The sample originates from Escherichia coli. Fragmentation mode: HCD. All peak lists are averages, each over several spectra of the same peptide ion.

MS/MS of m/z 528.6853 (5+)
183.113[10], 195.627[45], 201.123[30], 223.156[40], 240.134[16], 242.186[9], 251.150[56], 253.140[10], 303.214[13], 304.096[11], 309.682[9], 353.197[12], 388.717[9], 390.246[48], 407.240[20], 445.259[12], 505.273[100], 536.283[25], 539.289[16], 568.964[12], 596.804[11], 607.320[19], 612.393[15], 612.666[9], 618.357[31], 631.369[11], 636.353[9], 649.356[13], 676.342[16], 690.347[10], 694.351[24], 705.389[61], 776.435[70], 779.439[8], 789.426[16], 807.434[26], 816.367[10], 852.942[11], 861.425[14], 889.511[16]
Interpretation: HLGVEASLKPTKWDGMLASLDSKR, 99%
Formula: C116H191N33O35S
Calculated mass: 2638.3901 Da
Explained intensity: 83%
From protein: L-cystine-binding protein TcyJ (tcyJ, P0AEM9)
Identified fragments:
- 183.113: int SL-H2O
- 195.627: y3++
- 201.123: int SL
- 223.156: a2
- 242.186: int LK
- 251.150: b2
- 253.140: y4++
- 303.214: y2
- 304.096: int DGM
- 309.682: y5++
- 353.197: y6++
- 388.717: y7++
- 390.246: y3
- 407.240: b4
- 445.259: y8++
- 505.273: y4
- 536.283: b5
- 539.289: y10++
- 568.964: y15+++
- 596.804: y11++
- 607.320: b6
- 618.357: y5
- 631.369: b12++
- 649.356: y17+++
- 676.342: b7-H2O
- 694.351: b7
- 705.389: y6
- 779.439: a8
- 789.426: b8-H2O
- 807.434: b8
- 852.942: y15++
- 889.511: y8